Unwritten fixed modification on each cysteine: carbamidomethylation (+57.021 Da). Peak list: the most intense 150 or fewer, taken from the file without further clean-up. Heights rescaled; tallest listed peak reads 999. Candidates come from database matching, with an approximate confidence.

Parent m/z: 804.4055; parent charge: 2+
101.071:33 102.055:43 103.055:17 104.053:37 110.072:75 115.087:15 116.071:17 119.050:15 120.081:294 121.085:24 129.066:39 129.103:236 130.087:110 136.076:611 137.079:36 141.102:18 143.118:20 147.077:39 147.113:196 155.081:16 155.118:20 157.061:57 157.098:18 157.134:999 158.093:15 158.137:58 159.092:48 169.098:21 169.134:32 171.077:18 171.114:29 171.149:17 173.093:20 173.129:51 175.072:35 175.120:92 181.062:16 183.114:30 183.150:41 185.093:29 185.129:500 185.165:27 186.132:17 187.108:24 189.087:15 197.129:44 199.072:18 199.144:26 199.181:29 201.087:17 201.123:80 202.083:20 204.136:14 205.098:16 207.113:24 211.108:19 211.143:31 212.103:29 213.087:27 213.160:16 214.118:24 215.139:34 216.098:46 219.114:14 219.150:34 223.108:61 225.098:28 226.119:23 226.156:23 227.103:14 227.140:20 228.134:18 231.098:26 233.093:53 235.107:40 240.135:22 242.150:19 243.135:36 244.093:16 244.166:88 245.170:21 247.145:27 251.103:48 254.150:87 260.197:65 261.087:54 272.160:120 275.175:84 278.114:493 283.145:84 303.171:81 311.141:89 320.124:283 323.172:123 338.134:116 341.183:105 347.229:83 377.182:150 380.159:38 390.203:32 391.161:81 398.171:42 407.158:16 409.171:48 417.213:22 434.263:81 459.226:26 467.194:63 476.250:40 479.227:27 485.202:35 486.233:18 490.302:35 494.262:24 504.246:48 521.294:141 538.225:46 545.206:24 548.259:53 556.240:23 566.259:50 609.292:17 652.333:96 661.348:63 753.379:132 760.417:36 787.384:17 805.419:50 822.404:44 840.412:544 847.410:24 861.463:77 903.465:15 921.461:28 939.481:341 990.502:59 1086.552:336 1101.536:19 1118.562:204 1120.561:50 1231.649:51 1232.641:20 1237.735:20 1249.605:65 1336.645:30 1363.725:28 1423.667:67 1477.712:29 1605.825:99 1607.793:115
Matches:
1. AISSYFVSTMSSSIK (confidence 99%)
Mods: none
Mass error: +3.2 ppm
Backbone bonds with an ion: 13 of 14
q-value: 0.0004
Protein: Core histone macro-H2A.1 (MACROH2A1, O75367)
Measured neutral mass: 1606.796 Da
Order not fixed by the main ion series: A1-I2
Explained peaks: immonium M (104.053); immonium F (120.081); immonium F isotope (121.085); y1-H2O (129.103); y1-NH3 (130.087); immonium Y (136.076); immonium Y isotope (137.079); int(SS-CO) (147.077); y1 (147.113); int(SS-H2O) (157.061); a2 (157.134); a2 isotope (158.137); int(VS-H2O) (169.098); int(ST-H2O) (171.077); int(IS-CO) (173.129); int(SS) (175.072); int(IS-H2O) (183.114); b2 (185.129); b2 isotope (186.132); int(VS) (187.108); int(ST) (189.087); int(IS) (201.123); int(FV-CO) (219.150); int(SY-CO) (223.108); int(TM) (233.093); a3 (244.166); a3 isotope (245.170); int(FV) (247.145); int(SY) (251.103); b3-H2O (254.150); y2 (260.197); b3 (272.160); int(YF-CO) (283.145); int(YF) (311.141); int(SSY-H2O) (320.124); int(SSY) (338.134); b4-H2O (341.183); y3 (347.229); int(SYF-H2O) (380.159); int(SYF) (398.171); int(STMS) (407.158); y4 (434.263); int(SSYF) (485.202); b5-H2O (504.246); y5 (521.294); y6 (652.333); y7 (753.379); y8-H2O (822.404); y8 (840.412); y9 (939.481); y10 (1086.552); y11 (1249.605); y12 (1336.645); y13 (1423.667); p (1607.793)

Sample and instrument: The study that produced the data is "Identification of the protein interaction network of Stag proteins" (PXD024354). Species of origin: Homo sapiens. Sample conditions: strain: HCT116 RAD21-mAID-mClover OsTIR1; material: chromatin-bound protein immunoprecipitate. The peptides result from digestion with trypsin. The mass spectrometer was Q Exactive. Where isotope peaks gave a fragment's charge, it was converted to its singly charged m/z.